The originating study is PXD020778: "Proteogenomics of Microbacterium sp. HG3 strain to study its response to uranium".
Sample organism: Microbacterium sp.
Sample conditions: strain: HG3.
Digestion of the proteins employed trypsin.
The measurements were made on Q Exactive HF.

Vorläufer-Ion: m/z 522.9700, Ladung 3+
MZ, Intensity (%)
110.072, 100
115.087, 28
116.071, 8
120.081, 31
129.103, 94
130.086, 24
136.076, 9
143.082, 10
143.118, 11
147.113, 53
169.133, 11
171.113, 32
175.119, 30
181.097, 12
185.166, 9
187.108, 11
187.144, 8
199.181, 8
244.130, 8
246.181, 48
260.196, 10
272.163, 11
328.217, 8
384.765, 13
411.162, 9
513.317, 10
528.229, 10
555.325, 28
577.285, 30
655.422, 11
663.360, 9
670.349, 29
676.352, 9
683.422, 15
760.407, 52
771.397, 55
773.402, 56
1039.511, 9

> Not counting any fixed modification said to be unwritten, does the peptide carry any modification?
Negative.

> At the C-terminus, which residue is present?
Lysine (K)

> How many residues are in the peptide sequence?
14 residues in total.

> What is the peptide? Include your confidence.
RDKLGLITDGTHIK
Confidence: secure, 99%

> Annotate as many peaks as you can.
- y1, 147.11
- y2, 260.20
- y5, 555.33
- y6, 670.35
- y7, 771.40
- b4, 513.32
- b6, 683.42
- y1-H2O, 129.10
- y1-NH3, 130.09
- a6, 655.42
- internal DGTH, 411.16
- imm H, 110.07

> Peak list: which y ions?
y1, y2, y5, y6 and y7.

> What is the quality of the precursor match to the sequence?
The error is -0.5 ppm, given a calculated m/z of 522.9703.